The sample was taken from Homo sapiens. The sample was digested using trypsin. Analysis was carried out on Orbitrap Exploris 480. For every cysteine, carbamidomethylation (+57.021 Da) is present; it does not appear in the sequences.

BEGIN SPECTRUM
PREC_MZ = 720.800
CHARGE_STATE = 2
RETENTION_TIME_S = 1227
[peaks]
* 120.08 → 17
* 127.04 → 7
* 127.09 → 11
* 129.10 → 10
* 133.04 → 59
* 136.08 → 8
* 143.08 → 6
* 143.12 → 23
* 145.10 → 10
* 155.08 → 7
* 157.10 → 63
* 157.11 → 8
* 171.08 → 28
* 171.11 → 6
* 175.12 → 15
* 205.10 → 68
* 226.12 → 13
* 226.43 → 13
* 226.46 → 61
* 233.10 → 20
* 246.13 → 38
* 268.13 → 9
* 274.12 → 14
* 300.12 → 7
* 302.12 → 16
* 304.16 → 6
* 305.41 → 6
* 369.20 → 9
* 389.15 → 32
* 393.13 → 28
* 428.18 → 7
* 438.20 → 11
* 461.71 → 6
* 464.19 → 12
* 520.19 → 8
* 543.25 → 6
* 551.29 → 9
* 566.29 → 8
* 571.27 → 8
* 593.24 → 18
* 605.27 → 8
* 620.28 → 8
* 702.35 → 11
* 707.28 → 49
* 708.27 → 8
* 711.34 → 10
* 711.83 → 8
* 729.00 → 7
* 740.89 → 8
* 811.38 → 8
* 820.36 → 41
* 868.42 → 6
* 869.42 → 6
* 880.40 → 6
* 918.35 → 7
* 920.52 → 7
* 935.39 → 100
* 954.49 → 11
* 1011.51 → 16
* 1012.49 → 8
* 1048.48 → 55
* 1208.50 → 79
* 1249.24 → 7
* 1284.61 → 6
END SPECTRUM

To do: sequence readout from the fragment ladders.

Precursor m/z = 720.800, charge = 2+, neutral mass = 1439.585 Da.

y series, read from the C-terminus, starting from water plus a proton (19.018):
y1 175.12: +156.10 = R
y2 304.16: +129.04 = E
y3 464.19: +160.03 = C(+57.02)
y4 593.24: +129.05 = E
y5 707.28: +114.04 = N
y6 820.36: +113.08 = L/I
y7 935.39: +115.03 = D
y8 1048.48: +113.09 = L/I
y9 1208.50: +160.02 = C(+57.02)
Remaining mass between the last y ion and MH+: 232.09 = a mass that would fit M + T

From the N-terminus, the b series, with one proton (1.007) as its origin:
b2 233.10: +232.09 = a mass that would fit M + T
b3 393.13: +160.03 = C(+57.02)

Sequence with mass gaps: <gap 232.09>CLDLNECER. L is written for L/I.

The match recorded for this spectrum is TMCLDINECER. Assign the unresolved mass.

TM weighs 232.088, for the gap of 232.09.
Its calculated mass is 1439.584 Da, and the precursor gives 1439.585.

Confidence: 99%
Identified fragments:
m/z 175.12: y1
m/z 304.16: y2
m/z 464.19: y3
m/z 593.24: y4
m/z 707.28: y5
m/z 820.36: y6
m/z 935.39: y7
m/z 1048.48: y8
m/z 1208.50: y9
m/z 233.10: b2
m/z 393.13: b3
m/z 918.35: y7-NH3
m/z 205.10: a2
m/z 246.13: CL-CO internal
m/z 274.12: CL internal
m/z 389.15: CLD internal
m/z 520.19: MCLD internal
m/z 133.04: Imm-C(cam)